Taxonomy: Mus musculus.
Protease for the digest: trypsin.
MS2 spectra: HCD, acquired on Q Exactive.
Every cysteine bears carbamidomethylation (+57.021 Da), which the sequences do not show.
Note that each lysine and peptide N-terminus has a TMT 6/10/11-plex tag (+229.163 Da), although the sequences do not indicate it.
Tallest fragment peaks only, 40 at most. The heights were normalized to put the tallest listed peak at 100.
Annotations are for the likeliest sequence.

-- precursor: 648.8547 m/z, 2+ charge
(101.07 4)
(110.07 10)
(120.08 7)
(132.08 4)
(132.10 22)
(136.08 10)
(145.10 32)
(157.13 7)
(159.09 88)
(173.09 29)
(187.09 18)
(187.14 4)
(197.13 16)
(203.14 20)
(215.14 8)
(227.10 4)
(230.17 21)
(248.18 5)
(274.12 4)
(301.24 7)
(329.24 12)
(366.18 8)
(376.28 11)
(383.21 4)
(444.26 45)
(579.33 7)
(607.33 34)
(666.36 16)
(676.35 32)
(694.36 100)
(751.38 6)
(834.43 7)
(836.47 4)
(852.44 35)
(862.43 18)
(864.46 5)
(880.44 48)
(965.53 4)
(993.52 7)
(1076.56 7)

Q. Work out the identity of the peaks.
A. 132.10: y1; 203.14: y2; 329.24: b1; 444.26: b2; 607.33: b3; 694.36: b4; 880.44: b5; 993.52: b6; 676.35: b4-H2O; 862.43: b5-H2O; 1076.56: b7-H2O; 301.24: a1; 579.33: a3; 666.36: a4; 852.44: a5; 965.53: a6; 145.10: internal-TA-CO; 173.09: internal-TA; 187.14: internal-LT-CO; 197.13: internal-LT-H2O; 215.14: internal-LT; 274.12: internal-SW; 136.08: immonium Y; 159.09: immonium W; 230.17: cleaved tag

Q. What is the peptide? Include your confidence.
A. VDYSWLTAL
Match probability: 99%
Also possible: none